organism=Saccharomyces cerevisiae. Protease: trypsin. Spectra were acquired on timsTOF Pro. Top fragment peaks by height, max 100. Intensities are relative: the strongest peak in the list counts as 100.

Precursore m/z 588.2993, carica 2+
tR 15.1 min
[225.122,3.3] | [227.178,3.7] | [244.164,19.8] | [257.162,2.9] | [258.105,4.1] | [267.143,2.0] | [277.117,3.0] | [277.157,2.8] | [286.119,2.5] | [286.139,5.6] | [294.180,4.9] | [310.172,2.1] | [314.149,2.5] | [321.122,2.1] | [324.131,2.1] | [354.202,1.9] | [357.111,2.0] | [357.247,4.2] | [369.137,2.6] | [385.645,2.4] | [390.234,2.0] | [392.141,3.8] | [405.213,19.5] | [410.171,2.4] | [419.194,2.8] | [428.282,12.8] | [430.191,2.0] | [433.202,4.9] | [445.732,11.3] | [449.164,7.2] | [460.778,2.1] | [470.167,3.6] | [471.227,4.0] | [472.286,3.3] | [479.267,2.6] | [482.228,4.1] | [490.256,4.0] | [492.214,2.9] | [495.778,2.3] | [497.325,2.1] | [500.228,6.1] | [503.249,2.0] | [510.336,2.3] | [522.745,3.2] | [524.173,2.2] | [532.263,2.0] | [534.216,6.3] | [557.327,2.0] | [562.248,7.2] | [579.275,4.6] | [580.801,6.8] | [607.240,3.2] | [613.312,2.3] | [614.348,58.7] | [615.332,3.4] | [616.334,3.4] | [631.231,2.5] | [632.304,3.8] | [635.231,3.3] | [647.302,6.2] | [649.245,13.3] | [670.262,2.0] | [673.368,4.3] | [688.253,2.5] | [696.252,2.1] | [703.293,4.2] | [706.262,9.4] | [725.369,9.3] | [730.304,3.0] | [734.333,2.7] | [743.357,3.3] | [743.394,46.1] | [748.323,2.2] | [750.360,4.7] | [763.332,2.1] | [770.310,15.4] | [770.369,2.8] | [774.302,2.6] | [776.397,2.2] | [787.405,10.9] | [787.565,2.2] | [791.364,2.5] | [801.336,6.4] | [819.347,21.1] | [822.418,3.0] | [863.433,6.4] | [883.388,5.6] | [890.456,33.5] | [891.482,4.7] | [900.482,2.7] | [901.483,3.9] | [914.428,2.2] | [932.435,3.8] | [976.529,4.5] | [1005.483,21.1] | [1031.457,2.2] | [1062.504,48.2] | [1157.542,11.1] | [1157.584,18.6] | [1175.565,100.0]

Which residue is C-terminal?
It is lysine (K).

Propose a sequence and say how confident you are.
LGDFEGEALPK - 99%

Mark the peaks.
| m/z | ion |
|---|---|
| 244.164 | y2 |
| 357.247 | y3 |
| 428.282 | y4 |
| 557.327 | y5 |
| 614.348 | y6 |
| 743.394 | y7 |
| 890.456 | y8 |
| 445.732 | y8^2 |
| 1005.483 | y9 |
| 503.249 | y9^2 |
| 1062.504 | y10 |
| 286.139 | b3 |
| 433.202 | b4 |
| 562.248 | b5 |
| 819.347 | b8 |
| 932.435 | b9 |
| 730.304 | b7-H2O |
| 801.336 | b8-H2O |
| 914.428 | b9-H2O |
| 405.213 | a4 |
| 258.105 | GEA internal |
| 277.117 | FE internal |
| 392.141 | DFE internal |
| 449.164 | GDFE internal |